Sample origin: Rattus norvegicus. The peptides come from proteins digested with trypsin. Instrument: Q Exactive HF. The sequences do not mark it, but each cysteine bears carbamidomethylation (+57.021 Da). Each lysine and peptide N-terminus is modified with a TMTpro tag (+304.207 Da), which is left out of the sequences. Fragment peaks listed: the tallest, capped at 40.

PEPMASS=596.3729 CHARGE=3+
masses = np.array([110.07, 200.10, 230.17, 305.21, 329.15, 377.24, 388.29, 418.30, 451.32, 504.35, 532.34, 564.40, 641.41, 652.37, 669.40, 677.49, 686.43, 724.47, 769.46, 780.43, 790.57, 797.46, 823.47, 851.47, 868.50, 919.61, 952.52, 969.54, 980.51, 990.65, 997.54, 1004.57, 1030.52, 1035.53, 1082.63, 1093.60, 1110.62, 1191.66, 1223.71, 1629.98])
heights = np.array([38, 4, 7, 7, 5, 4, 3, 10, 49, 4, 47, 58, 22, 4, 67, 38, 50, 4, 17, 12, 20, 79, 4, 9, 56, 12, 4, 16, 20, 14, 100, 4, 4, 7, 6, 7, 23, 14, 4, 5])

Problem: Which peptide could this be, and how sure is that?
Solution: LNHQAELLLK (high)

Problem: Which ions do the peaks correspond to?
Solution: 110.07 is immonium H, 200.10 is internal QA, 305.21 is whole tag, 329.15 is internal QAE, 418.30 is b_1, 451.32 is y_1, 504.35 is a_2, 532.34 is b_2, 564.40 is y_2, 641.41 is a_3, 652.37 is b_3-NH3, 669.40 is b_3, 677.49 is y_3, 769.46 is a_4, 780.43 is b_4-NH3, 790.57 is y_4, 797.46 is b_4, 851.47 is b_5-NH3, 868.50 is b_5, 919.61 is y_5, 969.54 is a_6, 980.51 is b_6-NH3, 990.65 is y_6, 997.54 is b_6, 1082.63 is a_7, 1093.60 is b_7-NH3, 1110.62 is b_7, 1223.71 is b_8

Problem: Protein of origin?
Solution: Dystonin (Dst, A0A8I5ZQD4), residues 6420 to 6429 (not unique: other genes encoding it, 1).

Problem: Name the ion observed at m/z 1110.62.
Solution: m/z 1110.62 is assigned as b_7, that is, the first 7 residues (LNHQAEL), charge 1+.

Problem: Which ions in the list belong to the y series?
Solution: y1, y2, y3, y4, y5 and y6.